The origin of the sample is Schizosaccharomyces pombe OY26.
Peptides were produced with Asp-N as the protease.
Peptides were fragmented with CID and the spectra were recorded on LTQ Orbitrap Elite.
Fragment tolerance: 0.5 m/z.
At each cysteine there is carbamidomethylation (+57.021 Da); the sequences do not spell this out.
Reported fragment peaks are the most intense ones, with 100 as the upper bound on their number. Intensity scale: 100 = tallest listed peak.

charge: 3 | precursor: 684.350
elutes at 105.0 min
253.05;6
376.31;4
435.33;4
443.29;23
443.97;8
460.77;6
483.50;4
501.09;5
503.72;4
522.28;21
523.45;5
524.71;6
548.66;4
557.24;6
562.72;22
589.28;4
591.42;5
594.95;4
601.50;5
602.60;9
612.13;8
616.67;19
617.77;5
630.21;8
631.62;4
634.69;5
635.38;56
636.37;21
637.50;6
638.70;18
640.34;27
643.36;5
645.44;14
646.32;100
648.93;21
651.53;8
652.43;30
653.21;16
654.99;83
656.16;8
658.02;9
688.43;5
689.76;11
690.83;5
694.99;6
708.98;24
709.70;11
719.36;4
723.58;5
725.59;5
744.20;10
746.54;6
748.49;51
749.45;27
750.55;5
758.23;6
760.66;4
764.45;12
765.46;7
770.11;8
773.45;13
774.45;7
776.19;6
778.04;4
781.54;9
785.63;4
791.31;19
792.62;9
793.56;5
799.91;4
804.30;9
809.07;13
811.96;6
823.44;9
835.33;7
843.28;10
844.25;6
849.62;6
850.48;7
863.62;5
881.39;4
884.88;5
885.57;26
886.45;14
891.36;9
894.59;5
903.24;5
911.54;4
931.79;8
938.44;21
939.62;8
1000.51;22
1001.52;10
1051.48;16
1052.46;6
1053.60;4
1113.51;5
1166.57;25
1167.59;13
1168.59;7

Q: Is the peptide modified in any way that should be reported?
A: None to report.

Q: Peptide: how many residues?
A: It contains 17 residues.

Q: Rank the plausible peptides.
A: DRYPGTTFIDHLIRFEA, probability 99%

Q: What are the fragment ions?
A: 443.29 y7^2, 522.28 y4, 523.45 y4 13C, 589.28 b5, 635.38 y5, 636.37 y5 13C, 646.32 y16^3, 652.43 b11^2, 654.99 b16^3, 708.98 b12^2, 748.49 y6, 749.45 y6 13C, 773.45 b7-18, 791.31 b7, 809.07 y14^2, 885.57 y7, 886.45 y7 13C, 938.44 b8, 939.62 b8 13C, 1000.51 y8, 1001.52 y8 13C, 1051.48 b9, 1052.46 b9 13C, 1166.57 b10, 1167.59 b10 13C